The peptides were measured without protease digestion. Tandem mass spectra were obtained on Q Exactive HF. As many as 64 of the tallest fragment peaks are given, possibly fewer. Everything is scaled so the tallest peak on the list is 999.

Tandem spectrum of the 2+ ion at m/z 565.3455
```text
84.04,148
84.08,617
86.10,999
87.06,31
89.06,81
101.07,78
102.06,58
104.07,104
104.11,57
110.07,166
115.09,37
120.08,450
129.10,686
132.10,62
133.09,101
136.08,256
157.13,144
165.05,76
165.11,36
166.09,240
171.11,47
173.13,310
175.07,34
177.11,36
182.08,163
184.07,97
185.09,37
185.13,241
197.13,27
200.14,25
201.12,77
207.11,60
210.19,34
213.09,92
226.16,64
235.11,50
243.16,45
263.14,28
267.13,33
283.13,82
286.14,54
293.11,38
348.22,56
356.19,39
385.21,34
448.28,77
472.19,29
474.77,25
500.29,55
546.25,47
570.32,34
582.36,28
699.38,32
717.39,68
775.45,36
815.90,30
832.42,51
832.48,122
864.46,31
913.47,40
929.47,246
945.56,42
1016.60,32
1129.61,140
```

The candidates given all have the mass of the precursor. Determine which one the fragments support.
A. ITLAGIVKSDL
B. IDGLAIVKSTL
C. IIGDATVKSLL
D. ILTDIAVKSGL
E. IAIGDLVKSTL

Candidate E, IAIGDLVKSTL.

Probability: 99%
Peak identities: 86.10 -> imm L/I | 84.08 -> imm K-17 | 185.13 -> b2 | 157.13 -> a2 | 832.48 -> y8 | 448.28 -> y4 | 132.10 -> y1 | 286.14 -> internal IGD | 945.56 -> y9 | 775.45 -> y7 | 385.21 -> internal GDLV | 1016.60 -> y10